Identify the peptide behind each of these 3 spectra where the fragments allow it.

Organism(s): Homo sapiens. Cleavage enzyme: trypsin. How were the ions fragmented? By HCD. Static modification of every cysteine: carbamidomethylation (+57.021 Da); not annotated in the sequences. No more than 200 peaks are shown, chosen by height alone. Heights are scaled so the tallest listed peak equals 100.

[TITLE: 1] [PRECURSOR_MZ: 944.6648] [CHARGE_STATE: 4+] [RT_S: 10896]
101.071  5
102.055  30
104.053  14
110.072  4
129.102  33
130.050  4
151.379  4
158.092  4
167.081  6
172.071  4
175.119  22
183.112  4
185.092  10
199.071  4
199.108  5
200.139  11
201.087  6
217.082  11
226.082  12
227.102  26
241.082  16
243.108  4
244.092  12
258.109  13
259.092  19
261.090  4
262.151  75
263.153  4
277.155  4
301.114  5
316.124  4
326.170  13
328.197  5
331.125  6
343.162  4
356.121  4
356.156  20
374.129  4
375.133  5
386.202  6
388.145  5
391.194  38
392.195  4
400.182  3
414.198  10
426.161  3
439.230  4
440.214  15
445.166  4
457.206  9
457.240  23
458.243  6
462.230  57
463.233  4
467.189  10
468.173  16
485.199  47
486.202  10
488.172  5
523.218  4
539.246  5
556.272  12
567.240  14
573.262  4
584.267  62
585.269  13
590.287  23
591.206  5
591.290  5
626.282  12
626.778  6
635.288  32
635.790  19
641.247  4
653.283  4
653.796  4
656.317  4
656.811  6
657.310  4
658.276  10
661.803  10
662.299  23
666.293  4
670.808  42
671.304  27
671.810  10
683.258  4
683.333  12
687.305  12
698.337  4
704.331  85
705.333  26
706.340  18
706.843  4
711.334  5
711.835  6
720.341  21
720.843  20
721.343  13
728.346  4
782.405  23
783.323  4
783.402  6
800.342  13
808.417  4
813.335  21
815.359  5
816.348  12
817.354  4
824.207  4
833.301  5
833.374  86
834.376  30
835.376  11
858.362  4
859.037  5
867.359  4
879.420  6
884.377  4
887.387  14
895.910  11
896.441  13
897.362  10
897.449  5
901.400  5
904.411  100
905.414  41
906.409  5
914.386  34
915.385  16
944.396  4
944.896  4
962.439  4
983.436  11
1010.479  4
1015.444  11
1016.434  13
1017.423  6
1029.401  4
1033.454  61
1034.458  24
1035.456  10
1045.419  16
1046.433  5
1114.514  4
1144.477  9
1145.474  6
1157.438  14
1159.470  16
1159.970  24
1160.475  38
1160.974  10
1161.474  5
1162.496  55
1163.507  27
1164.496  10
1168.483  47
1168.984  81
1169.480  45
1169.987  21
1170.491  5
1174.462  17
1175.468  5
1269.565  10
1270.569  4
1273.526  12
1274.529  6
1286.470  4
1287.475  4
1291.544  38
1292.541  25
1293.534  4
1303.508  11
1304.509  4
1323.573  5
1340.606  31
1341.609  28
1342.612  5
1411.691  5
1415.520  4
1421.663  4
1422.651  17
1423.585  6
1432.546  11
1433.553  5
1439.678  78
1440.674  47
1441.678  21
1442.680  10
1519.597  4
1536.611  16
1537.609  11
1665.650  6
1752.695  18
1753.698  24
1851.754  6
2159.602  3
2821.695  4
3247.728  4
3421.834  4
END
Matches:
- AKQEPEVNGGSGDAVPSGNEVSENMEEEAENQAESR via the M+1 peak, 80%
- AKQEPEVNGGSGDAVPSGN[Deamidated]EVSENMEEEAENQAESR, 5%
A deamidated peptide is hard to tell from a heavier isotope of the unmodified one.
Ion assignments under the best match: {"101.071": "imm. Q", "102.055": "imm. E", "104.053": "imm. M", "158.092": "y1-17", "167.081": "int PS-18", "172.071": "int NG", "175.119": "y1", "183.112": "b2-17", "185.092": "int PS", "199.071": "int SE-18", "199.108": "int EP-28", "200.139": "b2", "201.087": "int EA", "217.082": "int SE", "226.082": "int NE-18", "227.102": "int EP", "241.082": "int EE-18", "243.108": "int NQ", "244.092": "int NE", "258.109": "int QE", "259.092": "int EE", "261.090": "int ME", "262.151": "y2", "263.153": "y2 iso1", "301.114": "int GNE", "316.124": "int NGGS", "326.170": "int PEV", "328.197": "b3", "331.125": "int SEN", "343.162": "int EVN", "356.156": "int PSGN", "375.133": "int ENM", "386.202": "int KQE", "388.145": "int SGNE", "391.194": "y3", "392.195": "y3 iso1", "400.182": "int EVNG", "439.230": "b4-18", "440.214": "b4-17", "457.240": "b4", "458.243": "b4 iso1", "462.230": "y4", "463.233": "y4 iso1", "485.199": "int PSGNE", "486.202": "int PSGNE iso1", "573.262": "y5-17", "584.267": "int PSGNEV", "585.269": "int PSGNEV iso1", "590.287": "y5", "591.290": "y5 iso1", "626.282": "b13-18^2", "626.778": "b13-18^2 iso1", "635.288": "b13^2", "635.790": "b13^2 iso1", "661.803": "b14-18^2", "662.299": "b14-17^2", "670.808": "b14^2", "671.304": "b14^2 iso1", "671.810": "b14^2 iso2", "683.333": "b6", "687.305": "y6-17", "704.331": "y6", "705.333": "y6 iso1", "706.340": "y6 iso2", "711.334": "b15-18^2", "711.835": "b15-18^2 iso1", "720.341": "b15^2", "720.843": "b15^2 iso1", "721.343": "b15^2 iso2", "782.405": "b7", "783.402": "b7 iso1", "815.359": "y7-18", "816.348": "y7-17", "817.354": "y7-17 iso1", "833.374": "y7", "834.376": "y7 iso1", "835.376": "y7 iso2", "879.420": "b8-17", "887.387": "y8-17", "896.441": "b8", "897.449": "b8 iso1", "904.411": "y8", "905.414": "y8 iso1", "906.409": "y8 iso2", "962.439": "b20^2", "1015.444": "y9-18", "1016.434": "y9-17", "1033.454": "y9", "1034.458": "y9 iso1", "1035.456": "y9 iso2", "1144.477": "y10-18", "1145.474": "y10-18 iso1", "1159.470": "y21-18^2", "1159.970": "y21-18^2 iso1", "1160.475": "y21-18^2 iso2", "1160.974": "y21-18^2 iso3", "1162.496": "y10", "1163.507": "y10 iso1", "1168.483": "y21^2", "1168.984": "y21^2 iso1", "1169.480": "y21^2 iso2", "1169.987": "y21^2 iso3", "1269.565": "b13", "1270.569": "b13 iso1", "1273.526": "y11-18", "1274.529": "y11-18 iso1", "1291.544": "y11", "1292.541": "y11 iso1", "1293.534": "y11 iso2", "1323.573": "b14-17", "1340.606": "b14", "1341.609": "b14 iso1", "1342.612": "b14 iso2", "1421.663": "b15-18", "1422.651": "b15-17", "1439.678": "b15", "1440.674": "b15 iso1", "1441.678": "b15 iso2", "1442.680": "b15 iso3", "1519.597": "y13-17", "1536.611": "y13", "1537.609": "y13 iso1", "1665.650": "y14", "1752.695": "y15", "1753.698": "y15 iso1", "1851.754": "y16"}

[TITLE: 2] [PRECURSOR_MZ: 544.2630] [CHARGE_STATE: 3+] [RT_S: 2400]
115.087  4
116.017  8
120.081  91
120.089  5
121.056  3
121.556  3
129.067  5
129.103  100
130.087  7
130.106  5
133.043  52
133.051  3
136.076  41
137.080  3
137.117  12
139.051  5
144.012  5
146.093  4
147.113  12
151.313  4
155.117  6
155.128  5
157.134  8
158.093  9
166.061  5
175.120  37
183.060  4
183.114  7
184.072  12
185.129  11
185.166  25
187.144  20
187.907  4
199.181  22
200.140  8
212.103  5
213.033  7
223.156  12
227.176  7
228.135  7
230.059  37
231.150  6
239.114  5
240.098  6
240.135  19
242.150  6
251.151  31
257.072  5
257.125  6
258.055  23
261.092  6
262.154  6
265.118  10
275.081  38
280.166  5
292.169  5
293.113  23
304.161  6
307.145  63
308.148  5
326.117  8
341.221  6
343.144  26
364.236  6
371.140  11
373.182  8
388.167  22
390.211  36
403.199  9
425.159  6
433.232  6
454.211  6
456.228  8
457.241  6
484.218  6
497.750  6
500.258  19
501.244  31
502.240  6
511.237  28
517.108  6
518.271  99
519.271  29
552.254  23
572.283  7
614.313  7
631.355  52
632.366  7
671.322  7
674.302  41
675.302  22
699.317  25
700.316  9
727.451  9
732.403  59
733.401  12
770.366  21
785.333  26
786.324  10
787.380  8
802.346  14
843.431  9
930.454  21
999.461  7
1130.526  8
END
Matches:
- KYEMFAQTLQQSR via the M+1 peak, 80%
- KYEMFAQ[Deamidated]TLQQSR, 10%
A deamidated peptide is hard to tell from a heavier isotope of the unmodified one.
Ion assignments under the best match: {"120.081": "imm. F", "136.076": "imm. Y", "137.080": "imm. Y iso1", "158.093": "y1-17", "175.120": "y1", "262.154": "y2", "292.169": "b2", "373.182": "y3-17", "390.211": "y3", "403.199": "b3-18", "457.241": "y8-18^2", "500.258": "y4-18", "501.244": "y4-17", "518.271": "y4", "519.271": "y4 iso1", "552.254": "b4", "631.355": "y5", "671.322": "a5", "699.317": "b5", "700.316": "b5 iso1", "732.403": "y6", "733.401": "y6 iso1", "770.366": "b6", "843.431": "y7-17", "999.461": "b8"}
Further peaks fit a co-eluting peptide: CNLLAEKQYGFCK (3+), giving y1 147.113, b2 275.081, y2 307.145, b3 388.167, y3 454.211, y4 511.237, y5 674.302, y7 930.454

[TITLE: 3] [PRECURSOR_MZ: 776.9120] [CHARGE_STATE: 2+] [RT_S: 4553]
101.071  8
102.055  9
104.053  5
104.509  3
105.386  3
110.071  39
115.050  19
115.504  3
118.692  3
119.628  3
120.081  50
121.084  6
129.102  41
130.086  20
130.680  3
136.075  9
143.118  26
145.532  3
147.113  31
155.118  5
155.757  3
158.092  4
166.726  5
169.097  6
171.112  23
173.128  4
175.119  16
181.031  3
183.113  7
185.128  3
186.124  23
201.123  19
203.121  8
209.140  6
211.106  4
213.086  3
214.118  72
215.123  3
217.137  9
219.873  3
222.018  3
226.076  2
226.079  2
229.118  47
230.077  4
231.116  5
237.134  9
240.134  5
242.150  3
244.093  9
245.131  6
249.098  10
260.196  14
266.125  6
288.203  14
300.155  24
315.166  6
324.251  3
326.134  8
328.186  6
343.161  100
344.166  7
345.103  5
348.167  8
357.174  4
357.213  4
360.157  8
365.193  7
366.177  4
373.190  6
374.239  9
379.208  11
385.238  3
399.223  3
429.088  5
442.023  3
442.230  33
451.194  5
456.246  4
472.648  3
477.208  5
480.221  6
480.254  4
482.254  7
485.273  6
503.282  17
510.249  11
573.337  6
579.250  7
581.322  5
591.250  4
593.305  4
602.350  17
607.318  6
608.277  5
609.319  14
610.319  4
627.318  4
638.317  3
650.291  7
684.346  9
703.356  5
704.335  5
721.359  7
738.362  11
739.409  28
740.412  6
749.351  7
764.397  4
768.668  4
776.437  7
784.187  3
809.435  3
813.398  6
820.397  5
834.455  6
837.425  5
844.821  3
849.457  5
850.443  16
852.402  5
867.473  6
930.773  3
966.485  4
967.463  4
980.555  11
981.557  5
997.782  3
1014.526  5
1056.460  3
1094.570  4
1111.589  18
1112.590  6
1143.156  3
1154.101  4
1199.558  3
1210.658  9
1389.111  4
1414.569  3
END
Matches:
- [Carbamyl]-AVEVMIQHVENLK, 99%
Ion assignments: {"101.071": "imm. Q", "102.055": "imm. E", "104.053": "imm. M", "110.071": "imm. H", "115.050": "b1", "129.102": "y1-18", "130.086": "y1-17", "147.113": "y1", "186.124": "a2", "201.123": "int VE-28", "203.121": "int VM-28", "209.140": "int HV-28", "211.106": "int VE-18", "214.118": "b2", "215.123": "b2 iso1", "217.137": "int MI-28", "229.118": "int VE", "231.116": "int VM", "237.134": "int HV", "242.150": "int IQ", "244.093": "int EN", "245.131": "int MI", "260.196": "y2", "266.125": "int QH", "315.166": "a3", "328.186": "int VEV", "343.161": "b3", "344.166": "b3 iso1", "348.167": "int HVE-18", "357.174": "int ENL", "357.213": "y3-17", "360.157": "int EVM", "365.193": "int QHV", "366.177": "int HVE", "373.190": "int MIQ", "374.239": "y3", "379.208": "int IQH", "442.230": "b4", "456.246": "int VENL", "480.221": "int HVEN", "485.273": "y4-18", "503.282": "y4", "510.249": "int MIQH", "602.350": "y5", "638.317": "b11-18^2", "739.409": "y6", "740.412": "y6 iso1", "849.457": "y7-18", "850.443": "y7-17", "867.473": "y7", "980.555": "y8", "981.557": "y8 iso1", "1094.570": "y9-17", "1111.589": "y9", "1112.590": "y9 iso1", "1210.658": "y10"}